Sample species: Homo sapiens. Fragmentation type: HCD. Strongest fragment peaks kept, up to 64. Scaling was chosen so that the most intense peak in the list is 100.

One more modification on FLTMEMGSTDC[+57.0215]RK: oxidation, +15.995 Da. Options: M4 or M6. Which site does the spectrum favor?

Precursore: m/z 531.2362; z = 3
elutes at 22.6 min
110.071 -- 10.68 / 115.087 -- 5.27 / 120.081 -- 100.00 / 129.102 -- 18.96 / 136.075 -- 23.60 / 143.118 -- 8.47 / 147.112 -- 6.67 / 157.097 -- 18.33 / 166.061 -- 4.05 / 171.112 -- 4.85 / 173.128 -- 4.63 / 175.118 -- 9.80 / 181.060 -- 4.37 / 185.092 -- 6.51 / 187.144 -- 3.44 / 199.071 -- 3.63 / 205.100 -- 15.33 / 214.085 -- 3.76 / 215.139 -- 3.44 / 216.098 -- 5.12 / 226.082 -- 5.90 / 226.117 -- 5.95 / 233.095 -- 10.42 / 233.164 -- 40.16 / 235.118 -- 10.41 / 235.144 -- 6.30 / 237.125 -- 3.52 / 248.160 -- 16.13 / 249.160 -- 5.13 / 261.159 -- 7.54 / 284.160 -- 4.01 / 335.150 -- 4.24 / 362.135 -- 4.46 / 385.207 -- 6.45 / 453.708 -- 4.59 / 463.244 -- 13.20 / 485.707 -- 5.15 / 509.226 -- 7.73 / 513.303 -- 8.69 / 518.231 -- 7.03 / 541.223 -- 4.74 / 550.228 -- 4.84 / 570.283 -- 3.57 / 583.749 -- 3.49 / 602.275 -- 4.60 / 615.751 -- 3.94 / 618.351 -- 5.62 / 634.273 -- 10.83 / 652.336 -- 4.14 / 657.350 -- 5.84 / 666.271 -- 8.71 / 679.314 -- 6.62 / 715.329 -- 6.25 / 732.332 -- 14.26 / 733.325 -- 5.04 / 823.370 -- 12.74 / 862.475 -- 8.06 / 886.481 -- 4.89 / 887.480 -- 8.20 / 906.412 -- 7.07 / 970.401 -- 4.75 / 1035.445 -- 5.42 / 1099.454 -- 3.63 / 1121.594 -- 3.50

Compatible with y8^2+ at 485.707, y9^2+ at 550.228 and y8 at 970.401: M6. Not compatible: M4. site: M6 | peptide: FLTMEM[+15.9949]GSTDC[+57.0215]RK.

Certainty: firm
Peak annotations:
Imm-F 120.08
y1-H2O 129.10
y1 147.11
a2 233.16
b2 261.16
internal TME 362.14
y8-CH4SO^2+ 453.71
y3 463.24
y8^2+ 485.71
y9-CH4SO^2+ 518.23
y9-H2O^2+ 541.22
y9^2+ 550.23
y10-CH4SO^2+ 583.75
y10^2+ 615.75
y11-CH4SO^2+ 634.27
y11^2+ 666.27
y5 679.31
y7 823.37
y8-CH4SO 906.41
y8 970.40
y9-CH4SO 1035.45
y9 1099.45